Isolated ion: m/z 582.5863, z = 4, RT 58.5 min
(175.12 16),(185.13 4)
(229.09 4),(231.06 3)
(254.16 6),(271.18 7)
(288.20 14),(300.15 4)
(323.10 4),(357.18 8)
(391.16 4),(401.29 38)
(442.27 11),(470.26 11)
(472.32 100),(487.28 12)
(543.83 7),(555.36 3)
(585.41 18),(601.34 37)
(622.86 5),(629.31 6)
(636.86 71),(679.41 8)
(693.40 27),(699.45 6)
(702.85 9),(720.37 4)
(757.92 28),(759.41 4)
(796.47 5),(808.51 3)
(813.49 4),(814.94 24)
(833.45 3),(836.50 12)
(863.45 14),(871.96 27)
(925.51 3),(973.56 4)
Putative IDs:
- PRPISATIHLDALENNLAIIR: 0.99
Chemical formula: C103H175N31O30 | Monoisotopic mass: 2326.3121 Da | Mass error: +1.7 ppm | Bonds covered: 14 of 20 | Organism: Photorhabdus laumondii | Measured neutral mass: 2326.316 Da
Annotation:
| m/z | ion |
|---|---|
| 175.12 | y1 |
| 185.13 | int. AL |
| 229.09 | int. NN |
| 254.16 | b2 |
| 271.18 | y2-NH3 |
| 288.20 | y2 |
| 300.15 | int. LDA |
| 357.18 | int. LEN |
| 401.29 | y3 |
| 470.26 | int. PISAT |
| 472.32 | y4 |
| 487.28 | b9(2+) |
| 543.83 | b10(2+) |
| 585.41 | y5 |
| 601.34 | b11(2+) |
| 636.86 | b12(2+) |
| 693.40 | b13(2+) |
| 699.45 | y6 |
| 757.92 | b14(2+) |
| 796.47 | y7-NH3 |
| 808.51 | a8 |
| 813.49 | y7 |
| 814.94 | b15(2+) |
| 836.50 | b8 |
| 863.45 | b16-NH3(2+) |
| 871.96 | b16(2+) |
| 925.51 | y8-NH3 |
| 973.56 | b9 |

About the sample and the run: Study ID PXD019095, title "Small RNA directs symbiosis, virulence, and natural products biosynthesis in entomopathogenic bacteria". The analysed material came from Photorhabdus laumondii. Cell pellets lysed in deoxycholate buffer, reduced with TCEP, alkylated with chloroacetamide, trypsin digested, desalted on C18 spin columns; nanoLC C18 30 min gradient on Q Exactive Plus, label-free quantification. Peptides were generated by digestion with trypsin.